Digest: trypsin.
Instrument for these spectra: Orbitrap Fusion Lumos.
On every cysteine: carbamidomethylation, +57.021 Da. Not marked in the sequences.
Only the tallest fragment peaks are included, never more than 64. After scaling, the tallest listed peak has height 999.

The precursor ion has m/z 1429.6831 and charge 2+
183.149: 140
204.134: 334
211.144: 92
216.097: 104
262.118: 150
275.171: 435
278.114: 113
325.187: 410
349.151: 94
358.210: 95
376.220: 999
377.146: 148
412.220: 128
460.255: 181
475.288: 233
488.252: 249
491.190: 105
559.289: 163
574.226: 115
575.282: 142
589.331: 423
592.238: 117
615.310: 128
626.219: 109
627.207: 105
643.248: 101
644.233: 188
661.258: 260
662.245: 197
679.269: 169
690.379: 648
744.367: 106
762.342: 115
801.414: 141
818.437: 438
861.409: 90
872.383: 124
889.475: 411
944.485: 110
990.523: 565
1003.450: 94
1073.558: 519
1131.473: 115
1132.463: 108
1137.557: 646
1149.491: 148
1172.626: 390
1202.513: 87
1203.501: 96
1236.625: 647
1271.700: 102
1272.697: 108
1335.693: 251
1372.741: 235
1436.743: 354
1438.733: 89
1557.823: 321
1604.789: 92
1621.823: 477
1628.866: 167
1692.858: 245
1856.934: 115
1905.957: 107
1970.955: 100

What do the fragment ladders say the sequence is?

Neutral precursor mass: 2857.352 Da, from m/z 1429.6831 at charge 2+.

y series (read from the C-terminus; start 19.018, water plus a proton):
y2 204.134: +185.116 = a mass that would fit G + K
y3 275.171: +71.037 = A
y4 376.220: +101.049 = T
y5 475.288: +99.068 = V
y6 589.331: +114.043 = N
y7 690.379: +101.048 = T
y8 818.437: +128.058 = Q
y9 889.475: +71.038 = A
y10 990.523: +101.048 = T
y11 1137.557: +147.034 = M(+15.99)
y12 1236.625: +99.068 = V
y13 1335.693: +99.068 = V
y14 1436.743: +101.050 = T
y16 1621.823: +185.080 = a mass that would fit A + N, or G + Q
y17 1692.858: +71.035 = A
MH+ minus the last y ion: 1165.50 = a gap that this step does not resolve

b ladder as read from the N-terminus, with a proton (1.007) as the base:
b2 262.118: +261.111 = a mass that would fit F + N
b3 377.146: +115.028 = D
b4 491.190: +114.044 = N
b5 592.238: +101.048 = T
b6 679.269: +87.031 = S
b? 1003.450: +324.181 = a gap that this step does not resolve

The complement of y 1692.858 lies 163.06 from b 1003.450: Y

So far the sequence reads {261.111}DNTS{324.181}YA{185.080}TVVM[+15.9949]TAQTNVTA{185.116}, with masses in place of the unread parts.

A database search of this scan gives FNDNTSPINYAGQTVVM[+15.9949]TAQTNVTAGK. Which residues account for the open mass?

261.111: FN, 261.111 by calculation
324.181: PIN, 324.180 by calculation
185.080: GQ, 185.080 by calculation
185.116: GK, 185.116 by calculation
The peptide's calculated mass is 2857.355 Da.

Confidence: high
Peak annotations:
- 376.220: y4
- 690.379: y7
- 1236.625: y12
- 1137.557: y11
- 990.523: y10
- 1073.558: y11-CH4SO
- 1621.823: y16
- 818.437: y8
- 275.171: y3
- 589.331: y6
- 889.475: y9
- 325.187: PIN internal
- 1172.626: y12-CH4SO
- 1436.743: y14
- 204.134: y2
- 1557.823: y16-CH4SO
- 661.258: b6-H2O
- 1335.693: y13
- 488.252: PINY internal
- 1692.858: y17
- 1372.741: y14-CH4SO
- 475.288: y5
- 662.245: b6-NH3
- 679.269: b6
- 1628.866: y17-CH4SO
- 559.289: PINYA internal
- 262.118: b2
- 377.146: b3
- 1149.491: b10-NH3
- 801.414: y8-NH3
- 183.149: PI-CO internal
- 412.220: SPIN internal
- 872.383: b8-NH3
- 592.238: b5
- 574.226: b5-H2O
- 278.114: NY internal
- 1272.697: y13-CH4SO isotope
- 1905.957: y19-CH4SO
- 491.190: b4
- 216.097: NT internal
- 1271.700: y13-CH4SO
- 358.210: y4-H2O
- 349.151: a3
- 1003.450: b9
- 211.144: PI internal
- 1604.789: y16-NH3